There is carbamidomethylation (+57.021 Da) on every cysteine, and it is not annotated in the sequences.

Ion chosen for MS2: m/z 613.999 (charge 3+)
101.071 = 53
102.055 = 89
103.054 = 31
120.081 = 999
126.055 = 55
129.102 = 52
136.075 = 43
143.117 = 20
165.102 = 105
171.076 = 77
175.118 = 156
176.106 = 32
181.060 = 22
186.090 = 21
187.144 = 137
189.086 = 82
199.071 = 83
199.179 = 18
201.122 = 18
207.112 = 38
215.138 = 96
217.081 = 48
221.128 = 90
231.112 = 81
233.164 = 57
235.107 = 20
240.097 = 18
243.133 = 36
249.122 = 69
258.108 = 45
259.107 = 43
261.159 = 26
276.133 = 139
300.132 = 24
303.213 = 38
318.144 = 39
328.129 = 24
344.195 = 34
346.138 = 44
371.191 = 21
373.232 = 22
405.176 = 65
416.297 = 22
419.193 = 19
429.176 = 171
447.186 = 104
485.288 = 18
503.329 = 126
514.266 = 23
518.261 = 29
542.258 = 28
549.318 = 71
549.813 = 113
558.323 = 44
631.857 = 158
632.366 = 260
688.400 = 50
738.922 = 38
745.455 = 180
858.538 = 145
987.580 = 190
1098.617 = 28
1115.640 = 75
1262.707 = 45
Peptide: ESFTLFQELLESIKR 0.99
Modified residues: none | Calculated mass: 1838.9778 Da | Bond coverage: 13 of 14 | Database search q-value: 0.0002 | Measured neutral mass: 1838.975 Da | Residues the ladder does not order: E1-S2
Fragment matches:
- imm. Q, 101.071
- a1, 102.055
- imm. F, 120.081
- y1, 175.118
- internal-TL-CO, 187.144
- a2, 189.086
- b2-H2O, 199.071
- internal-SI, 201.122
- internal-SF-CO, 207.112
- internal-TL, 215.138
- b2, 217.081
- internal-FT-CO, 221.128
- internal-FT-H2O, 231.112
- internal-LF-CO, 233.164
- internal-SF, 235.107
- internal-QE-H2O, 240.097
- internal-EL, 243.133
- internal-FT, 249.122
- internal-QE, 258.108
- internal-LF, 261.159
- internal-FQ, 276.133
- y2, 303.213
- b3-H2O, 346.138
- internal-QEL, 371.191
- y6++, 373.232
- internal-FQE, 405.176
- y3, 416.297
- b4-H2O, 447.186
- y8-H2O++, 485.288
- y4, 503.329
- internal-LFQE, 518.261
- y9-H2O++, 549.318
- y9-NH3++, 549.813
- y9++, 558.323
- y10++, 631.857
- y5, 632.366
- y11++, 688.400
- y12++, 738.922
- y6, 745.455
- y7, 858.538
- y8, 987.580
- y9-NH3, 1098.617
- y9, 1115.640
- y10, 1262.707

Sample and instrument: The peptides result from digestion with trypsin. Note that the data were acquired on Q Exactive HF with HCD fragmentation.